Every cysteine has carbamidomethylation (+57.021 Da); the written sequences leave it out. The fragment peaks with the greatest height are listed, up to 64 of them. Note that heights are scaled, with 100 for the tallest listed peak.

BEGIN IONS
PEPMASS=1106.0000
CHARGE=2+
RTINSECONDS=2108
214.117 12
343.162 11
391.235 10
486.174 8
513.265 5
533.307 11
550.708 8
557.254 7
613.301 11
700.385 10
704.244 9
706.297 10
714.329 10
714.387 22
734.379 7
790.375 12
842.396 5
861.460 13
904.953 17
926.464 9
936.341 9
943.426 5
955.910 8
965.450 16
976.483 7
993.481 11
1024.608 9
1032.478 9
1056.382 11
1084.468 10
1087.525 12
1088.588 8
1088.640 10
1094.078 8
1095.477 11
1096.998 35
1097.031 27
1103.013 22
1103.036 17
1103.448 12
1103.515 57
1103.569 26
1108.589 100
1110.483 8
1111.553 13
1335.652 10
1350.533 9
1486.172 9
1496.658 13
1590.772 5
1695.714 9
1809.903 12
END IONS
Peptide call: PSVTQSDNNYEDFPNSQIR, 90%
Molecular formula: C93H139N27O36
Calculated monoisotopic mass: 2209.9876 Da
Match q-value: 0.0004
Precursor neutral mass: 2209.985 Da
Residues the ladder does not order: P1-Q5, S6-D7, Y10-E11, P14-R19
Identified fragments: y6 (714.387), y7 (861.460), y8 (976.483), y12 (1496.658), b5 (513.265), b9 (943.426), b12 (1350.533), y9-18 (1087.525), y16-17^2 (955.910), precursor-18^2 (1096.998)

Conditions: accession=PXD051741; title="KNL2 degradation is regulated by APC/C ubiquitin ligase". Species of origin: Arabidopsis thaliana. Conditions of this sample: extract: IgG bead affinity purification, in-gel tryptic digest. The peptides come from proteins digested with trypsin. Note that the instrument was maXis.